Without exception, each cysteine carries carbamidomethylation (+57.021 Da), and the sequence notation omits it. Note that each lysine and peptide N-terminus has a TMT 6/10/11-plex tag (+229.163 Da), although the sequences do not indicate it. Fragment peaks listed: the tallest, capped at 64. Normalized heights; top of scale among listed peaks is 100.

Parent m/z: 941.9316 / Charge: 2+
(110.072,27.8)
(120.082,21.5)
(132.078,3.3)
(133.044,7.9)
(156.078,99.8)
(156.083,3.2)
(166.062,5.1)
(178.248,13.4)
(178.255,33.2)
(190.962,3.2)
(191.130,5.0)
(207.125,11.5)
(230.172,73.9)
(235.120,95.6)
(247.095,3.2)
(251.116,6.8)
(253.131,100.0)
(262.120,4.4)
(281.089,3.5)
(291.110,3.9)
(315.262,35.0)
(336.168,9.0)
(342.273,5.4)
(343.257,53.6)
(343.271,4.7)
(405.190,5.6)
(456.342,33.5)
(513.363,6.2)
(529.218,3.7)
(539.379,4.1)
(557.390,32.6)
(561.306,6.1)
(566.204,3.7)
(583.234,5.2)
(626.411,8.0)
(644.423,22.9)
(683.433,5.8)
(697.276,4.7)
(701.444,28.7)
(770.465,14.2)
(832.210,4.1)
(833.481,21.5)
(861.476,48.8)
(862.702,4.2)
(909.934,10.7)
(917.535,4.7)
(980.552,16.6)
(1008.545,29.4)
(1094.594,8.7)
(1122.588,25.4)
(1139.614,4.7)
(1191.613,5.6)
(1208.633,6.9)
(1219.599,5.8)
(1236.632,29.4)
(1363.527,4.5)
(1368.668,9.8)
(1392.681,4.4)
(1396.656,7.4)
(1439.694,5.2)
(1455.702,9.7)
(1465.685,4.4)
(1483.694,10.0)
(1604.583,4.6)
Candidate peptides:
#1 IITSGCFNNCSM(ox)PH (very high, 99%)
Modifications: oxidation on M12
Molecular formula: C75[13C]4H124N21[15N]O25S3
Share of listed intensity explained: 84%
Bonds covered: 13 of 13
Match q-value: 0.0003
Protein's organism: Desulfitobacterium hafniense
Termini: one end was not made by the enzyme
Residues the ladder does not order: none
Peak assignments: 110.072 (imm. H), 120.082 (imm. F), 133.044 (imm. C(cam)), 156.078 (y1+), 230.172 (whole tag), 235.120 (y2-H2O+), 253.131 (y2+), 262.120 (FN internal), 315.262 (a1+), 336.168 (y3-CH4SO+), 343.257 (b1+), 456.342 (b2+), 539.379 (b3-H2O+), 557.390 (b3+), 583.234 (y5-CH4SO+), 626.411 (b4-H2O+), 644.423 (b4+), 683.433 (b5-H2O+), 697.276 (y6-CH4SO+), 701.444 (b5+), 833.481 (a6+), 861.476 (b6+), 909.934 (precursor-CH4SO++), 980.552 (a7+), 1008.545 (b7+), 1094.594 (a8+), 1122.588 (b8+), 1208.633 (a9+), 1219.599 (b9-NH3+), 1236.632 (b9+), 1363.527 (y12-CH4SO+), 1368.668 (a10+), 1396.656 (b10+), 1455.702 (a11+), 1465.685 (b11-H2O+), 1483.694 (b11+)

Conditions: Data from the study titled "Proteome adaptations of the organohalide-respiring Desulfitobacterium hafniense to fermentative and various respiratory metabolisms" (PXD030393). Organism(s): Desulfitobacterium hafniense DCB-2. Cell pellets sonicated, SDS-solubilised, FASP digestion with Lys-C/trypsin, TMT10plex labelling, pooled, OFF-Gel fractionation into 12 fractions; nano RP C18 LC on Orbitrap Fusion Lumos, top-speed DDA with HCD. Conditions of this sample: strain: DCB-2; material: cells; extract: OFF-Gel peptide fraction; fraction: 10. The digestion used trypsin. Instrument: Orbitrap Fusion Lumos, HCD.